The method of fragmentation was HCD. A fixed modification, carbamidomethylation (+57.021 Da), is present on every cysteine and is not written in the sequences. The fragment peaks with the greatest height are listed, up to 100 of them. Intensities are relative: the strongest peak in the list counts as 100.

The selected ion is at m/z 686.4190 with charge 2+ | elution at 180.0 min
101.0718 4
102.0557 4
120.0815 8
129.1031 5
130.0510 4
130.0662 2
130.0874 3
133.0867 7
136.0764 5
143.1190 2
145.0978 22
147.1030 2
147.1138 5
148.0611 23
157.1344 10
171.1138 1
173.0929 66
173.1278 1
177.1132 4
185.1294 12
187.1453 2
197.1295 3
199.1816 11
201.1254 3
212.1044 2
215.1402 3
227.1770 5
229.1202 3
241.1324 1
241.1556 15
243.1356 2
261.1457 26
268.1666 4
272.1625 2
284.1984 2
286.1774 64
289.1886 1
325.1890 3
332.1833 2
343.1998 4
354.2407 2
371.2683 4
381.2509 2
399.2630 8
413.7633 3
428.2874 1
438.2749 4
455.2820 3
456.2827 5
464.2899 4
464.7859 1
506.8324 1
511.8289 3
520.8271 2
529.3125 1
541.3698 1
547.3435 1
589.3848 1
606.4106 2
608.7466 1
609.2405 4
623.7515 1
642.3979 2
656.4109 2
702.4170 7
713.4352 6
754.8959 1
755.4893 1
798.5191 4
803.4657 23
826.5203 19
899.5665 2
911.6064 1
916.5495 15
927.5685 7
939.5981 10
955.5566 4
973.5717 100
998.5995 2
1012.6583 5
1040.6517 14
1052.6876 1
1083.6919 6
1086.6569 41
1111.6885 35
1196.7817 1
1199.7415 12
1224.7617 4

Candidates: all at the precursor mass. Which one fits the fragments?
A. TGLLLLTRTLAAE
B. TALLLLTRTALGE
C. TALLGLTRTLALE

C. b and y ions matched in the spectrum: 3 for A, 8 for B and 20 for C.

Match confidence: firm, 99%
Annotation: 102.0557 is Imm-E | 130.0510 is y_1-H2O | 143.1190 is internal LG-CO | 145.0978 is a_2 | 148.0611 is y_1 | 157.1344 is internal AL-CO | 171.1138 is internal LG | 173.0929 is b_2 | 185.1294 is internal AL | 187.1453 is internal LT-CO | 197.1295 is internal LT-H2O | 199.1816 is internal LL-CO | 215.1402 is internal LT | 227.1770 is internal LL | 243.1356 is y_2-H2O | 261.1457 is y_2 | 268.1666 is b_3-H2O | 272.1625 is internal GLT | 284.1984 is internal LLG | 286.1774 is b_3 | 332.1833 is y_3 | 343.1998 is y_6-NH3^2+ | 371.2683 is a_4 | 381.2509 is b_4-H2O | 399.2630 is b_4 | 413.7633 is b_8^2+ | 428.2874 is a_5 | 438.2749 is b_5-H2O | 455.2820 is b_9-H2O^2+ | 456.2827 is b_5 | 464.2899 is b_9^2+ | 511.8289 is b_10-H2O^2+ | 520.8271 is b_10^2+ | 547.3435 is b_11-H2O^2+ | 702.4170 is y_6 | 798.5191 is a_8 | 803.4657 is y_7 | 826.5203 is b_8 | 899.5665 is a_9 | 916.5495 is y_8 | 927.5685 is b_9 | 955.5566 is y_9-H2O | 973.5717 is y_9 | 1012.6583 is a_10 | 1040.6517 is b_10 | 1083.6919 is a_11 | 1086.6569 is y_10 | 1111.6885 is b_11 | 1199.7415 is y_11